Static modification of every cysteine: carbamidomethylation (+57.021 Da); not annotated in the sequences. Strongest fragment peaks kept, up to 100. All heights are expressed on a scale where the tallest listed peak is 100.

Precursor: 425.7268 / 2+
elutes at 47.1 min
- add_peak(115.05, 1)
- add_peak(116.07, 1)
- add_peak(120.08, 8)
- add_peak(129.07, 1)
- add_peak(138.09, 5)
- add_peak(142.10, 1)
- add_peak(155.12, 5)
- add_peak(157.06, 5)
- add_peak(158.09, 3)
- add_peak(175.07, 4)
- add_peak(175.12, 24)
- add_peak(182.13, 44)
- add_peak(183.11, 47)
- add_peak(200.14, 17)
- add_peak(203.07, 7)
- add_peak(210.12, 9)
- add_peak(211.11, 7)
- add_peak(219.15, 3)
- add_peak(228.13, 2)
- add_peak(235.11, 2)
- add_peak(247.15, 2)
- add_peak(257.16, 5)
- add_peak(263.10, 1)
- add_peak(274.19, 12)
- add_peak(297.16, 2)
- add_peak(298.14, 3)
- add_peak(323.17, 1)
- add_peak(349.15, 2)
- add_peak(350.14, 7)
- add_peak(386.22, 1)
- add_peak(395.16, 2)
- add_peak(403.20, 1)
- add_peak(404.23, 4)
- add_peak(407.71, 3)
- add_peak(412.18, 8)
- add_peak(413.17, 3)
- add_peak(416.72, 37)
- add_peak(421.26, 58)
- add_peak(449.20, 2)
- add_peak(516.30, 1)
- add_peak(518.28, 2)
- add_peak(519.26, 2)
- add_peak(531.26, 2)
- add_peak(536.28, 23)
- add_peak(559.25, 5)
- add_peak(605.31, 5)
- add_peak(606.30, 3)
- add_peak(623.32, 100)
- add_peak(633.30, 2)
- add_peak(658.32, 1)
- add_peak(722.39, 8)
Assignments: 120.08 imm F | 158.09 y1-NH3 | 175.07 internal SD-CO | 175.12 y1 | 200.14 a2 | 203.07 internal SD | 210.12 b2-H2O | 211.11 b2-NH3 | 219.15 internal FV-CO | 228.13 b2 | 235.11 internal DF-CO | 247.15 internal FV | 257.16 y2-NH3 | 263.10 internal DF | 274.19 y2 | 297.16 b3-H2O | 298.14 b3-NH3 | 350.14 internal SDF | 404.23 y3-NH3 | 412.18 b4-H2O | 413.17 b4-NH3 | 416.72 parent-H2O++ | 421.26 y3 | 449.20 internal VSDF | 518.28 y4-H2O | 519.26 y4-NH3 | 536.28 y4 | 559.25 b5-H2O | 605.31 y5-H2O | 623.32 y5 | 658.32 b6-H2O | 722.39 y6
Candidate: QVSDFVR
Estimated probability: 0.99
PTMs: none
Molecular formula: C37H59N11O12
Calculated monoisotopic mass: 849.4345 Da
Precursor error: +5.4 ppm
Bond coverage: 6 of 6
Taxon: Homo sapiens
Observed mass: 849.439 Da

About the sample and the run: The sample is from Homo sapiens. Fragmentation method: HCD.